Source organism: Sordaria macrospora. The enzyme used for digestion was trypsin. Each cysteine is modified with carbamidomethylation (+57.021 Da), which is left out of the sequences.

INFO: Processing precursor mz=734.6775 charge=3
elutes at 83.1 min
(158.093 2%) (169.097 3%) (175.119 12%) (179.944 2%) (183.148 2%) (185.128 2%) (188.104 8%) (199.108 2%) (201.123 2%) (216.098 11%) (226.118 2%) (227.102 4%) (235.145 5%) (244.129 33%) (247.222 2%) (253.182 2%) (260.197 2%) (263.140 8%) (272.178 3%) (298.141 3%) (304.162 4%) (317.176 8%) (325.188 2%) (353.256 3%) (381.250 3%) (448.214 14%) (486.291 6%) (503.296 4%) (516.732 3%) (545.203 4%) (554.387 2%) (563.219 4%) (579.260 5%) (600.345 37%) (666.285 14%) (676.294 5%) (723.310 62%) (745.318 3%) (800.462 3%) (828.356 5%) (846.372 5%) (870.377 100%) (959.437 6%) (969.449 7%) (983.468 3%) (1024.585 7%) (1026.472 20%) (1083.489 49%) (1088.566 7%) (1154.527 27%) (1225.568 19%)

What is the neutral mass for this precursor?
Subtract 1.00728 from the m/z and multiply the result by 3: 2201.011 Da.

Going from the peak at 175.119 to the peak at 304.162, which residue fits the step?
A residue mass of 129.043, that of glutamate (E), matches the observed gap of 129.043.

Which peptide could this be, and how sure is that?
NTMTDLSTLAAGGVFGSMGSER [0.99]

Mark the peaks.
175.119 [y1+]; 304.162 [y2+]; 448.214 [y4+]; 579.260 [y5+]; 666.285 [y6+]; 723.310 [y7+]; 870.377 [y8+]; 969.449 [y9+]; 1026.472 [y10+]; 1083.489 [y11+]; 1154.527 [y12+]; 1225.568 [y13+]; 216.098 [b2+]; 563.219 [b5+]; 676.294 [b6+]; 158.093 [y1-NH3+]; 545.203 [b5-H2O+]; 745.318 [b7-H2O+]; 846.372 [b8-H2O+]; 959.437 [b9-H2O+]; 188.104 [a2+]; 185.128 [int LA]; 201.123 [int LS]